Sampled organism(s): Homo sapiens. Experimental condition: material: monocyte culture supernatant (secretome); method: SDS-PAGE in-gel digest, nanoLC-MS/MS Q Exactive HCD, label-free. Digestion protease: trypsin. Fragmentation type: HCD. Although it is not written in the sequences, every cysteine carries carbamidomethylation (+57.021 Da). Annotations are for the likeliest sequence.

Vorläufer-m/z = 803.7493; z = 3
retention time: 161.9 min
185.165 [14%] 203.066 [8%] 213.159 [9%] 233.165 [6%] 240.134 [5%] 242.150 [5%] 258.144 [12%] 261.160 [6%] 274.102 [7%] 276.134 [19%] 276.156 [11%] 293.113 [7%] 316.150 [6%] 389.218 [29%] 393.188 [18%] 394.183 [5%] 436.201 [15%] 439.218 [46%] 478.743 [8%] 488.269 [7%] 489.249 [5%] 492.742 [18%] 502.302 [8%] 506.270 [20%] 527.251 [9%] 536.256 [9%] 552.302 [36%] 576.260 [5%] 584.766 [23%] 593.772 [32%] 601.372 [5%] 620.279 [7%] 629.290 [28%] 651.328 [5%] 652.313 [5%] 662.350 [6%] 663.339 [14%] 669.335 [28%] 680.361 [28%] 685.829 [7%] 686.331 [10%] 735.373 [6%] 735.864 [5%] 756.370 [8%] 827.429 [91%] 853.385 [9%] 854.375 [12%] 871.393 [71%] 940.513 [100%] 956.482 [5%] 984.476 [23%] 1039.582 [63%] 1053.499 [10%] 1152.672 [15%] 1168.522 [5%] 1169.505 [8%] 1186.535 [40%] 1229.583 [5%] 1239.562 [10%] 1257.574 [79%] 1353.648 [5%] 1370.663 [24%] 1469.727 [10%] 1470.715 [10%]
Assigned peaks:
185.17 int(LV-28)
203.07 int(SD)
213.16 int(LV)
233.17 int(IF-28)
242.15 int(QL)
258.14 y2-18
261.16 int(IF)
274.10 int(SDA)
276.13 int(FQ)
276.16 y2
293.11 int(YE)
316.15 int(SDL)
389.22 int(IFQ)
393.19 b3
436.20 b7^2+
439.22 y3
489.25 b4-17
492.74 b8^2+
502.30 int(IFQL)
506.27 b4
527.25 b9-18^2+
536.26 b9^2+
552.30 y4
584.77 b10-18^2+
593.77 b10^2+
629.29 b11^2+
651.33 b5-18
652.31 b5-17
662.35 y5-18
663.34 y5-17
669.34 b5
680.36 y5
685.83 b12^2+
686.33 b12^2+ isotope
735.37 b13^2+
756.37 b6
827.43 y6
853.39 b7-18
854.38 b7-17
871.39 b7
940.51 y7
956.48 a8
984.48 b8
1039.58 y8
1053.50 b9-18
1152.67 y9
1168.52 b10-18
1169.51 b10-17
1186.54 b10
1229.58 a11
1239.56 b11-18
1257.57 b11
1370.66 b12
1469.73 b13
Sequences that fit:
* [Acetyl]-VNHLYSDLSDALVIFQLYEK (0.99)
Monoisotopic mass: 2408.2264 Da | Precursor error: -0.1 ppm | Bonds covered: 16 of 19 | Protein's organism: Homo sapiens | Residues the ladder does not order: V1-H3, E19-K20